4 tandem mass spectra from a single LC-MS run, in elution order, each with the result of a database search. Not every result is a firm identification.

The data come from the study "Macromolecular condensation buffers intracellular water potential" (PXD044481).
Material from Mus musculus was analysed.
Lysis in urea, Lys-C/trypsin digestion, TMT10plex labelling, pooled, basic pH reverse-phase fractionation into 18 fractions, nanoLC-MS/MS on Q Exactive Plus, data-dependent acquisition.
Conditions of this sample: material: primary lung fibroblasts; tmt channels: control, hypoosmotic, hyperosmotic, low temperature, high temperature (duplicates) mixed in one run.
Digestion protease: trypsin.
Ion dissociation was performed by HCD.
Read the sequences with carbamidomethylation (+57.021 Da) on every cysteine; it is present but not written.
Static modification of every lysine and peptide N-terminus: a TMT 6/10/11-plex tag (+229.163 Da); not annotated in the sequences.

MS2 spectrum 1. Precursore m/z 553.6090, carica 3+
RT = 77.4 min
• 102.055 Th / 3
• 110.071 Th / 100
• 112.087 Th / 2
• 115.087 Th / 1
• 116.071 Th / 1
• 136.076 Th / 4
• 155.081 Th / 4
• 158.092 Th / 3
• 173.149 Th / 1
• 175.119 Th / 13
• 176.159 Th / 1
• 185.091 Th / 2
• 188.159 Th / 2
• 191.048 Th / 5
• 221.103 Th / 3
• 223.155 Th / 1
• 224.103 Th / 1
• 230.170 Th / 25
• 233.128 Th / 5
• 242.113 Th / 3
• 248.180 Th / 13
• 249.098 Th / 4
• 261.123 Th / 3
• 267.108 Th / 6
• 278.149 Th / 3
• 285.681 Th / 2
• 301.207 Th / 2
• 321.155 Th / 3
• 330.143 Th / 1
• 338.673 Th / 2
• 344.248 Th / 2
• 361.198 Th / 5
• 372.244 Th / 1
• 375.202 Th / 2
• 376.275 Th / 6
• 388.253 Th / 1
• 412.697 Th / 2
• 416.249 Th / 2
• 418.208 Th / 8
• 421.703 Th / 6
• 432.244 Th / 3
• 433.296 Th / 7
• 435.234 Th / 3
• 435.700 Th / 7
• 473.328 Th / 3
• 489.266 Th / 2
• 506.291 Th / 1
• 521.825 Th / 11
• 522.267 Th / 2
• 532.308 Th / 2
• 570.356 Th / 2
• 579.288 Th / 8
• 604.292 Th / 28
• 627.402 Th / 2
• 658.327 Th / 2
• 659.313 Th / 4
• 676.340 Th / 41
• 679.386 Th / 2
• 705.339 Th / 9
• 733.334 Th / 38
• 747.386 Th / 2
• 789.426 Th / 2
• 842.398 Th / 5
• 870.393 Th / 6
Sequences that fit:
- W(ox)GDEHIPGSPYR, probability 75%
- another sequence or form, probability 25%
Measured neutral mass: 1657.805 Da
Peak identities:
• 102.055 Th / 3 (immonium E)
• 110.071 Th / 100 (immonium H)
• 112.087 Th / 2 (immonium R-17)
• 115.087 Th / 1 (unknown)
• 116.071 Th / 1 (unknown)
• 136.076 Th / 4 (immonium Y)
• 155.081 Th / 4 (int(PG))
• 158.092 Th / 3 (y1-17)
• 173.149 Th / 1 (unknown)
• 175.119 Th / 13 (y1)
• 176.159 Th / 1 (unknown)
• 185.091 Th / 2 (int(SP))
• 188.159 Th / 2 (unknown)
• 191.048 Th / 5 (unknown)
• 221.103 Th / 3 (unknown)
• 223.155 Th / 1 (unknown)
• 224.103 Th / 1 (int(PGS-18))
• 230.170 Th / 25 (tag ion)
• 233.128 Th / 5 (int(PY-28))
• 242.113 Th / 3 (int(PGS))
• 248.180 Th / 13 (unknown)
• 249.098 Th / 4 (int(EH-18))
• 261.123 Th / 3 (int(PY))
• 267.108 Th / 6 (int(EH))
• 278.149 Th / 3 (unknown)
• 285.681 Th / 2 (unknown)
• 301.207 Th / 2 (unknown)
• 321.155 Th / 3 (y2-17)
• 330.143 Th / 1 (unknown)
• 338.673 Th / 2 (y6^2)
• 344.248 Th / 2 (unknown)
• 361.198 Th / 5 (unknown)
• 372.244 Th / 1 (unknown)
• 375.202 Th / 2 (unknown)
• 376.275 Th / 6 (unknown)
• 388.253 Th / 1 (unknown)
• 412.697 Th / 2 (unknown)
• 416.249 Th / 2 (unknown)
• 418.208 Th / 8 (y3-17)
• 421.703 Th / 6 (unknown)
• 432.244 Th / 3 (b1)
• 433.296 Th / 7 (unknown)
• 435.234 Th / 3 (y3)
• 435.700 Th / 7 (b5^2)
• 473.328 Th / 3 (unknown)
• 489.266 Th / 2 (b2)
• 506.291 Th / 1 (unknown)
• 521.825 Th / 11 (unknown)
• 522.267 Th / 2 (y4)
• 532.308 Th / 2 (unknown)
• 570.356 Th / 2 (unknown)
• 579.288 Th / 8 (y5)
• 604.292 Th / 28 (b3)
• 627.402 Th / 2 (unknown)
• 658.327 Th / 2 (y6-18)
• 659.313 Th / 4 (y6-17)
• 676.340 Th / 41 (y6)
• 679.386 Th / 2 (unknown)
• 705.339 Th / 9 (a4)
• 733.334 Th / 38 (b4)
• 747.386 Th / 2 (unknown)
• 789.426 Th / 2 (y7)
• 842.398 Th / 5 (a5)
• 870.393 Th / 6 (b5)

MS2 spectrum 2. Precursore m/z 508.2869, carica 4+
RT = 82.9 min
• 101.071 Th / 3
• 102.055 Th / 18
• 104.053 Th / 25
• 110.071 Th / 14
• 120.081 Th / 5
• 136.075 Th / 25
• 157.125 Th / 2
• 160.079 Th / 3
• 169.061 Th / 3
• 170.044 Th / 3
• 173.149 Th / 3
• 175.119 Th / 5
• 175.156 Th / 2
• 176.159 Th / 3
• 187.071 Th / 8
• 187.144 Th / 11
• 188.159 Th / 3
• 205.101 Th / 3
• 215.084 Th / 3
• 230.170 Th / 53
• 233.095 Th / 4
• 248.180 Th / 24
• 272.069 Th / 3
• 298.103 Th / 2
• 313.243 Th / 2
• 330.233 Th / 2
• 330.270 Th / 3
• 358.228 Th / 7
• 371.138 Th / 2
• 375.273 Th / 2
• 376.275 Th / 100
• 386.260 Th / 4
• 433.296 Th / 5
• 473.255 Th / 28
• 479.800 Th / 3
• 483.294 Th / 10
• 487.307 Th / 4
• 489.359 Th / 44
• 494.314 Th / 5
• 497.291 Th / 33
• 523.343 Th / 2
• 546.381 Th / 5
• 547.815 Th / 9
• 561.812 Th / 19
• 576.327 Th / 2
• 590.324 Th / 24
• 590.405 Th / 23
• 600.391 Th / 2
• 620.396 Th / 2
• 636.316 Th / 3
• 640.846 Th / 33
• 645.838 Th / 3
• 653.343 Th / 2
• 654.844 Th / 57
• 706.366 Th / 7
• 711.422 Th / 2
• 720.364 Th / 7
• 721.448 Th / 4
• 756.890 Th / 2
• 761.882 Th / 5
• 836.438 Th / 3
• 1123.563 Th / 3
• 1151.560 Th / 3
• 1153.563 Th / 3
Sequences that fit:
- QDYKEGEMTLK isolated at M+1, probability 99%
PTMs: only the fixed ones
Molecular formula: C81[13C]12H152N17[15N]3O27S
Matched intensity: 71%
Protein: Proteasome subunit alpha type-4 (Psma4, Q9R1P0)
Measured neutral mass: 2029.118 Da (M+1 peak)
Peak identities:
• 101.071 Th / 3 (immonium Q)
• 102.055 Th / 18 (immonium E)
• 104.053 Th / 25 (immonium M)
• 110.071 Th / 14 (unknown)
• 120.081 Th / 5 (unknown)
• 136.075 Th / 25 (immonium Y)
• 157.125 Th / 2 (unknown)
• 160.079 Th / 3 (unknown)
• 169.061 Th / 3 (int(EG-18))
• 170.044 Th / 3 (unknown)
• 173.149 Th / 3 (unknown)
• 175.119 Th / 5 (unknown)
• 175.156 Th / 2 (unknown)
• 176.159 Th / 3 (unknown)
• 187.071 Th / 8 (int(EG))
• 187.144 Th / 11 (unknown)
• 188.159 Th / 3 (unknown)
• 205.101 Th / 3 (int(MT-28))
• 215.084 Th / 3 (int(MT-18))
• 230.170 Th / 53 (tag ion)
• 233.095 Th / 4 (int(MT))
• 248.180 Th / 24 (unknown)
• 272.069 Th / 3 (unknown)
• 298.103 Th / 2 (unknown)
• 313.243 Th / 2 (unknown)
• 330.233 Th / 2 (a1)
• 330.270 Th / 3 (unknown)
• 358.228 Th / 7 (b1)
• 371.138 Th / 2 (unknown)
• 375.273 Th / 2 (unknown)
• 376.275 Th / 100 (y1)
• 386.260 Th / 4 (unknown)
• 433.296 Th / 5 (unknown)
• 473.255 Th / 28 (b2)
• 479.800 Th / 3 (unknown)
• 483.294 Th / 10 (unknown)
• 487.307 Th / 4 (int(KE))
• 489.359 Th / 44 (y2)
• 494.314 Th / 5 (unknown)
• 497.291 Th / 33 (b4^2)
• 523.343 Th / 2 (unknown)
• 546.381 Th / 5 (unknown)
• 547.815 Th / 9 (unknown)
• 561.812 Th / 19 (b5^2)
• 576.327 Th / 2 (unknown)
• 590.324 Th / 24 (b6^2)
• 590.405 Th / 23 (y3)
• 600.391 Th / 2 (unknown)
• 620.396 Th / 2 (unknown)
• 636.316 Th / 3 (b3)
• 640.846 Th / 33 (unknown)
• 645.838 Th / 3 (b7-18^2)
• 653.343 Th / 2 (unknown)
• 654.844 Th / 57 (b7^2)
• 706.366 Th / 7 (unknown)
• 711.422 Th / 2 (unknown)
• 720.364 Th / 7 (b8^2)
• 721.448 Th / 4 (y4)
• 756.890 Th / 2 (unknown)
• 761.882 Th / 5 (b9-18^2)
• 836.438 Th / 3 (unknown)
• 1123.563 Th / 3 (unknown)
• 1151.560 Th / 3 (unknown)
• 1153.563 Th / 3 (unknown)

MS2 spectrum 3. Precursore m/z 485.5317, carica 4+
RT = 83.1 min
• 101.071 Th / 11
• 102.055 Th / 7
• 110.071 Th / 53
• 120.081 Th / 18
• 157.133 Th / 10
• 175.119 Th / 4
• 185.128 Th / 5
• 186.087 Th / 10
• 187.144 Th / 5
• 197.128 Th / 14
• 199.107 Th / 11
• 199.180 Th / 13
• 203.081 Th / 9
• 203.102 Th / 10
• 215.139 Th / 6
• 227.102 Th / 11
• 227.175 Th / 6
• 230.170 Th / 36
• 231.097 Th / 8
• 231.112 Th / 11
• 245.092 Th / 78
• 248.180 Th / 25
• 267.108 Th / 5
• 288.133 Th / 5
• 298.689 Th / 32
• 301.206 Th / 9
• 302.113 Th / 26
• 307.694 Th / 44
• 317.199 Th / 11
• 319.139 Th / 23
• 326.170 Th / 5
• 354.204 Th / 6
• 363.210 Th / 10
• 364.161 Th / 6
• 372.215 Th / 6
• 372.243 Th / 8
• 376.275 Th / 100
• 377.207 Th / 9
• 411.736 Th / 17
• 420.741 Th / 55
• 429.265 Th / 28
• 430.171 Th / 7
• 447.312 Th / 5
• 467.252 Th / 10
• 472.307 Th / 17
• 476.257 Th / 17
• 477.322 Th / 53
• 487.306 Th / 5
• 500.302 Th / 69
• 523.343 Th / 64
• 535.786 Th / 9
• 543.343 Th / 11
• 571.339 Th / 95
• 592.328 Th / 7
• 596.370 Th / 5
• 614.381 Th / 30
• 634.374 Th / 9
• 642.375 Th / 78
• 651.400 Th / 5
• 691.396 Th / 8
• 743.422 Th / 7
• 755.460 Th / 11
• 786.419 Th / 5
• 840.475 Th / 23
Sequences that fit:
- AAGAAAIITEPEHTK isolated at M+1, probability 99%
PTMs: only the fixed ones
Molecular formula: C80[13C]8H146N20[15N]2O26
Matched intensity: 72%
Protein: Protein RCC2 (Rcc2, Q8BK67)
Measured neutral mass: 1938.098 Da (M+1 peak)
Peak identities:
• 101.071 Th / 11 (unknown)
• 102.055 Th / 7 (immonium E)
• 110.071 Th / 53 (immonium H)
• 120.081 Th / 18 (unknown)
• 157.133 Th / 10 (int(AI-28))
• 175.119 Th / 4 (unknown)
• 185.128 Th / 5 (int(AI))
• 186.087 Th / 10 (unknown)
• 187.144 Th / 5 (int(IT-28))
• 197.128 Th / 14 (int(IT-18))
• 199.107 Th / 11 (int(EP-28))
• 199.180 Th / 13 (int(II-28))
• 203.081 Th / 9 (unknown)
• 203.102 Th / 10 (int(TE-28))
• 215.139 Th / 6 (int(IT))
• 227.102 Th / 11 (int(EP))
• 227.175 Th / 6 (int(II))
• 230.170 Th / 36 (tag ion)
• 231.097 Th / 8 (int(TE))
• 231.112 Th / 11 (unknown)
• 245.092 Th / 78 (unknown)
• 248.180 Th / 25 (unknown)
• 267.108 Th / 5 (int(EH))
• 288.133 Th / 5 (unknown)
• 298.689 Th / 32 (y3-18^2)
• 301.206 Th / 9 (b1)
• 302.113 Th / 26 (unknown)
• 307.694 Th / 44 (y3^2)
• 317.199 Th / 11 (unknown)
• 319.139 Th / 23 (unknown)
• 326.170 Th / 5 (unknown)
• 354.204 Th / 6 (unknown)
• 363.210 Th / 10 (y4-18^2)
• 364.161 Th / 6 (int(PEH))
• 372.215 Th / 6 (y4^2)
• 372.243 Th / 8 (b2)
• 376.275 Th / 100 (y1)
• 377.207 Th / 9 (unknown)
• 411.736 Th / 17 (y5-18^2)
• 420.741 Th / 55 (y5^2)
• 429.265 Th / 28 (b3)
• 430.171 Th / 7 (unknown)
• 447.312 Th / 5 (unknown)
• 467.252 Th / 10 (unknown)
• 472.307 Th / 17 (a4)
• 476.257 Th / 17 (y6-18^2)
• 477.322 Th / 53 (y2)
• 487.306 Th / 5 (unknown)
• 500.302 Th / 69 (b4)
• 523.343 Th / 64 (unknown)
• 535.786 Th / 9 (y7^2)
• 543.343 Th / 11 (a5)
• 571.339 Th / 95 (b5)
• 592.328 Th / 7 (y8^2)
• 596.370 Th / 5 (y3-18)
• 614.381 Th / 30 (y3)
• 634.374 Th / 9 (unknown)
• 642.375 Th / 78 (b6)
• 651.400 Th / 5 (unknown)
• 691.396 Th / 8 (unknown)
• 743.422 Th / 7 (y4)
• 755.460 Th / 11 (b7)
• 786.419 Th / 5 (unknown)
• 840.475 Th / 23 (y5)

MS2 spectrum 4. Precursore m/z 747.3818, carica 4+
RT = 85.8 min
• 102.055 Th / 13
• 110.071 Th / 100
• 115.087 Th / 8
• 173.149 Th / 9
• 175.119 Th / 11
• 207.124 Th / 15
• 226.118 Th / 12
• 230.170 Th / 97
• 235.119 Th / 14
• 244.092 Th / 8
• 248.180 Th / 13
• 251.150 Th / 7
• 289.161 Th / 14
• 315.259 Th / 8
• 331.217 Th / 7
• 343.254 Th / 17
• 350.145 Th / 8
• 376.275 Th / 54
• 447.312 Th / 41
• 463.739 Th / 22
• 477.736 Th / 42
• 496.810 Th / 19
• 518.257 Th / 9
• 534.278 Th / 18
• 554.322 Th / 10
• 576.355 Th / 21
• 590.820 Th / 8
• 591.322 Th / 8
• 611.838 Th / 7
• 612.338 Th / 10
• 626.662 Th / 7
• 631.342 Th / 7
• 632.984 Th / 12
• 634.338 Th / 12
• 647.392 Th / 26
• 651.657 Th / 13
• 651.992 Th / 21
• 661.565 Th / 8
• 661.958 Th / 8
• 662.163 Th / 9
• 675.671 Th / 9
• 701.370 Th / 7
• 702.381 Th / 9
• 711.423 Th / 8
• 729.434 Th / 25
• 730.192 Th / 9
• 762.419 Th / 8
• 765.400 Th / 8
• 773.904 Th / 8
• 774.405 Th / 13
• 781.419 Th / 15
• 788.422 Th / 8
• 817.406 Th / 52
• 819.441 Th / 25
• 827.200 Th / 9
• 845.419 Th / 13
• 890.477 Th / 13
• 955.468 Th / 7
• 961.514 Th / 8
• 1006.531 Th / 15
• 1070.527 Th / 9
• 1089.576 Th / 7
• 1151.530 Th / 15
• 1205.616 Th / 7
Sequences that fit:
- GCALADHLLHTQPHDGAAAGDAEAK isolated at M+2, probability 99%
PTMs: only the fixed ones
Molecular formula: C121[13C]8H204N36[15N]2O41S
Matched intensity: 65%
Protein: Tripeptidyl-peptidase 2 (Tpp2, Q64514)
Measured neutral mass: 2985.498 Da (M+2 peak)
Peak identities:
• 102.055 Th / 13 (immonium E)
• 110.071 Th / 100 (immonium H)
• 115.087 Th / 8 (unknown)
• 173.149 Th / 9 (unknown)
• 175.119 Th / 11 (unknown)
• 207.124 Th / 15 (int(PH-28))
• 226.118 Th / 12 (int(QP))
• 230.170 Th / 97 (tag ion)
• 235.119 Th / 14 (int(PH))
• 244.092 Th / 8 (int(DGA))
• 248.180 Th / 13 (unknown)
• 251.150 Th / 7 (int(HL))
• 289.161 Th / 14 (unknown)
• 315.259 Th / 8 (unknown)
• 331.217 Th / 7 (unknown)
• 343.254 Th / 17 (unknown)
• 350.145 Th / 8 (int(PHD))
• 376.275 Th / 54 (y1)
• 447.312 Th / 41 (y2)
• 463.739 Th / 22 (unknown)
• 477.736 Th / 42 (b7^2)
• 496.810 Th / 19 (unknown)
• 518.257 Th / 9 (b3)
• 534.278 Th / 18 (b8^2)
• 554.322 Th / 10 (unknown)
• 576.355 Th / 21 (y3)
• 590.820 Th / 8 (b9^2)
• 591.322 Th / 8 (b9^2 iso1)
• 611.838 Th / 7 (unknown)
• 612.338 Th / 10 (unknown)
• 626.662 Th / 7 (unknown)
• 631.342 Th / 7 (b4)
• 632.984 Th / 12 (unknown)
• 634.338 Th / 12 (unknown)
• 647.392 Th / 26 (y4)
• 651.657 Th / 13 (b16^3)
• 651.992 Th / 21 (b16^3 iso1)
• 661.565 Th / 8 (unknown)
• 661.958 Th / 8 (unknown)
• 662.163 Th / 9 (unknown)
• 675.671 Th / 9 (unknown)
• 701.370 Th / 7 (unknown)
• 702.381 Th / 9 (b5)
• 711.423 Th / 8 (unknown)
• 729.434 Th / 25 (unknown)
• 730.192 Th / 9 (unknown)
• 762.419 Th / 8 (y5)
• 765.400 Th / 8 (unknown)
• 773.904 Th / 8 (b12^2)
• 774.405 Th / 13 (b12^2 iso1)
• 781.419 Th / 15 (unknown)
• 788.422 Th / 8 (unknown)
• 817.406 Th / 52 (b6)
• 819.441 Th / 25 (y6)
• 827.200 Th / 9 (unknown)
• 845.419 Th / 13 (unknown)
• 890.477 Th / 13 (y7)
• 955.468 Th / 7 (unknown)
• 961.514 Th / 8 (y8)
• 1006.531 Th / 15 (unknown)
• 1070.527 Th / 9 (unknown)
• 1089.576 Th / 7 (y10)
• 1151.530 Th / 15 (unknown)
• 1205.616 Th / 7 (unknown)